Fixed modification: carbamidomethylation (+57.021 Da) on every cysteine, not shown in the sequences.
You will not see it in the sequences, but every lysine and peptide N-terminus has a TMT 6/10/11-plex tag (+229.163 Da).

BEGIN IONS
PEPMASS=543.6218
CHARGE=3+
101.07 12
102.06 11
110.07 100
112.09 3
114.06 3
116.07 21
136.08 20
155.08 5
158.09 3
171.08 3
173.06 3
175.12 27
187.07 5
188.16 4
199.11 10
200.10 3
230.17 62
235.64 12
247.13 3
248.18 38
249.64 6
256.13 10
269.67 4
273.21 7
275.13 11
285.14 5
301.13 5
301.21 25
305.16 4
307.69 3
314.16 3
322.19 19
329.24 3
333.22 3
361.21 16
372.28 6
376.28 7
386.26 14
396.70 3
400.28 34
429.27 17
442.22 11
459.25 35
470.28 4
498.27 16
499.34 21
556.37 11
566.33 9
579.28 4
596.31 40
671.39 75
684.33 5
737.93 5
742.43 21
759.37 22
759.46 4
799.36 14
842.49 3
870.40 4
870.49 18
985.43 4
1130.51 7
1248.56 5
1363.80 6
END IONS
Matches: {"AVVGDAQYHHFR": "very strong, 99%"}
Share of listed intensity explained: 70%
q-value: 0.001
Stretches of unproven order: none
Identified fragments: 101.07 imm. Q | 110.07 imm. H | 112.09 imm. R-NH3 | 136.08 imm. Y | 158.09 y1-NH3 | 173.06 int. GD | 175.12 y1 | 187.07 int. DA | 200.10 int. AQ | 230.17 cleaved tag | 247.13 int. HH-CO | 273.21 a1 | 275.13 int. HH | 285.14 int. HF | 301.13 int. YH | 301.21 b1 | 305.16 y2-NH3 | 322.19 y2 | 372.28 a2 | 400.28 b2 | 442.22 y3-NH3 | 459.25 y3 | 499.34 b3 | 556.37 b4 | 579.28 y4-NH3 | 596.31 y4 | 671.39 b5 | 742.43 b6 | 759.37 y5 | 842.49 a7 | 870.40 y6-NH3 | 870.49 b7 | 1130.51 y9

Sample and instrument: The origin of the sample is Homo sapiens. Sample conditions: material: esophageal biopsy; multiplexed: Barrett's esophagus, paired adjacent normal and non-Barrett's control biopsies. For digestion, trypsin was used. Spectra from Q Exactive HF-X. Note that fragments of known charge are reported as if singly charged.